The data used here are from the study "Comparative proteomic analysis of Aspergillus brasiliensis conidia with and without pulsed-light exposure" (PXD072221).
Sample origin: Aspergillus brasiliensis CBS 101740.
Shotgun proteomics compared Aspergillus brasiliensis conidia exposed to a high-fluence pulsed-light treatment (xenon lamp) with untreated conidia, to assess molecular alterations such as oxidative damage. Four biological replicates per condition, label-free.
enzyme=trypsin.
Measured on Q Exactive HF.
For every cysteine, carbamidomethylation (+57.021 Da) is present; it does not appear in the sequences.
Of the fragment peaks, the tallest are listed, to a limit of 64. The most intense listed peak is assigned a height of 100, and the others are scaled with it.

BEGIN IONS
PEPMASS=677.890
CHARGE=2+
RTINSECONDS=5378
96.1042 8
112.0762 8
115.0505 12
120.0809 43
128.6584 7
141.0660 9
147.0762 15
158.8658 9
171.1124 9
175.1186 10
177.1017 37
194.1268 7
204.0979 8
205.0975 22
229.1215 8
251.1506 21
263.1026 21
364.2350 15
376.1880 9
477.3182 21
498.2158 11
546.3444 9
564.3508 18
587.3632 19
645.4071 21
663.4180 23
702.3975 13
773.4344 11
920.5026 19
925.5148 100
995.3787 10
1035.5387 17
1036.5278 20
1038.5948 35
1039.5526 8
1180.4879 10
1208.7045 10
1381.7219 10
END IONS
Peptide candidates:
- HLLLSVFDLLGGA	almost certain
Modified residues: none; Chemical formula: C64H103N15O17; Monoisotopic mass: 1353.7656 Da; Intensity explained: 59%; Precursor neutral mass: 1353.765 Da
Ions assigned: 147.0762 y2, 204.0979 y3, 251.1506 b2, 364.2350 b3, 477.3182 b4, 564.3508 b5, 663.4180 b6, 925.5148 b8, 1038.5948 b9, 1208.7045 b11, 546.3444 b5-H2O, 645.4071 b6-H2O, 115.0505 internal GG, 171.1124 internal LG, 263.1026 internal FD, 376.1880 internal FDL, 120.0809 imm. F
Likely also present: GFLDFADWLIR, charge 2, m/z 676.85; its peaks: 175.1186 y1, 205.0975 b2, 587.3632 y4, 702.3975 y5, 773.4344 y6, 920.5026 y7